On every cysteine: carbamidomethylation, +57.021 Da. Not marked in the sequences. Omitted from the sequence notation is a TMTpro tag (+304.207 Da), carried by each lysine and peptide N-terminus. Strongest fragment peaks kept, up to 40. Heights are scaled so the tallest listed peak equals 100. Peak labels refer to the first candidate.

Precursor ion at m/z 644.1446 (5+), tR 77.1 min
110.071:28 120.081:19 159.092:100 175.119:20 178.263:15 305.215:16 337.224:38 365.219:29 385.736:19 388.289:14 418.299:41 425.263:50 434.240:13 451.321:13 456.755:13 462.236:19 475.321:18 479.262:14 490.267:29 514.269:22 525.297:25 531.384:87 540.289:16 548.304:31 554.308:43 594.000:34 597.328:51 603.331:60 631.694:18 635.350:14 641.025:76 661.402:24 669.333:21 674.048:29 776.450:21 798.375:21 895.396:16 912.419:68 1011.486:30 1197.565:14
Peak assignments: 175.119 (y1), 425.263 (y3), 540.289 (y4), 669.333 (y5), 798.375 (y6), 912.419 (y7), 1011.486 (y8), 1197.565 (y9), 475.321 (b2), 661.402 (b3), 456.755 (b5++), 514.269 (b6++), 525.297 (b8+++), 554.308 (b9+++), 603.331 (b10+++), 641.025 (b11+++), 674.048 (b12+++), 895.396 (y7-NH3), 110.071 (immonium H), 120.081 (immonium F), 159.092 (immonium W), 305.215 (intact tag)
Putative peptide: GIWHNDNKSFLVWVNEEDHLR - near certain, 98%
Calculated monoisotopic mass: 3215.6762 Da
Explained intensity: 59%
Neutral mass: 3215.687 Da
Order not fixed by the main ion series: G1-I2, H4-N5, N7-K8, H19-L20

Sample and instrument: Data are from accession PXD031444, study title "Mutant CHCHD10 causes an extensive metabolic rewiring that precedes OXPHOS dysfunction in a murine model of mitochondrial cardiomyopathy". The sample comes from Mus musculus. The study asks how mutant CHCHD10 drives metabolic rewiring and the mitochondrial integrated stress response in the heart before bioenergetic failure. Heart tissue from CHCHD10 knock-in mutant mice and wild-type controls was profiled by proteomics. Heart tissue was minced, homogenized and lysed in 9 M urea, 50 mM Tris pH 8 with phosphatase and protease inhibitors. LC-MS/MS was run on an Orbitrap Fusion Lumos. Sample details: material: heart. Protease used: trypsin. Instrument and fragmentation method: Orbitrap Fusion Lumos, HCD.